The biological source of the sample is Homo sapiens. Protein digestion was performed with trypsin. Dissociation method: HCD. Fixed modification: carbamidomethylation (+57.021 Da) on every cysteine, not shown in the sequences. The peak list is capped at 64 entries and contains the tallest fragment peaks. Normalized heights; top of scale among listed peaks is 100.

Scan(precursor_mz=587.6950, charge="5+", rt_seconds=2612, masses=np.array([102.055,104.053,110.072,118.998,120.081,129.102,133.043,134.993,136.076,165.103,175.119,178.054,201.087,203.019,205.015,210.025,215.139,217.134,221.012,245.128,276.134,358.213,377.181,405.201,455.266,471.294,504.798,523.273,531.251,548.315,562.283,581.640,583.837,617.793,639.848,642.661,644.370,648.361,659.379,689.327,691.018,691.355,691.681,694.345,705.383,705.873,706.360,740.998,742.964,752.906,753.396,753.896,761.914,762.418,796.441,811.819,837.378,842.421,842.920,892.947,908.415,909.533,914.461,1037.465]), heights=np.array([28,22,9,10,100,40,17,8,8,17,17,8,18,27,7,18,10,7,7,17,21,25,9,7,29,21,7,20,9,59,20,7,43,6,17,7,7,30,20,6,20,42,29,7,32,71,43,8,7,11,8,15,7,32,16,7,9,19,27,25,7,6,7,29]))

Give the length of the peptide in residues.
The peptide is 25 residues long.

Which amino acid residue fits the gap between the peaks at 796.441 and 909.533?
A residue mass of 113.084, that of leucine or isoleucine (L/I), matches the observed gap of 113.092.

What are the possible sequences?
  FSKVEDMAELTCLN(+0.98)EASVLHNLKER | 0.98

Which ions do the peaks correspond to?
y1 at 175.119; y5 at 659.379; y6 at 796.441; y7 at 909.533; y7++ at 455.266; y8++ at 504.798; y9++ at 548.315; y10++ at 583.837; y11++ at 648.361; y12++ at 705.873; y13++ at 762.418; y14++ at 842.421; y15++ at 892.947; b7 at 837.378; b8 at 908.415; b9 at 1037.465; y11-NH3++ at 639.848; y13-H2O++ at 753.396; y13-NH3++ at 753.896; b6-NH3 at 689.327; b11-NH3++ at 617.793; AE internal at 201.087; LT internal at 215.139; immonium E at 102.055; immonium M at 104.053; immonium H at 110.072; immonium F at 120.081; immonium C(cam) at 133.043; y14++ M+1 at 842.920

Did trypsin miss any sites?
The missed-cleavage count is 2, with no cut after K3 and K23.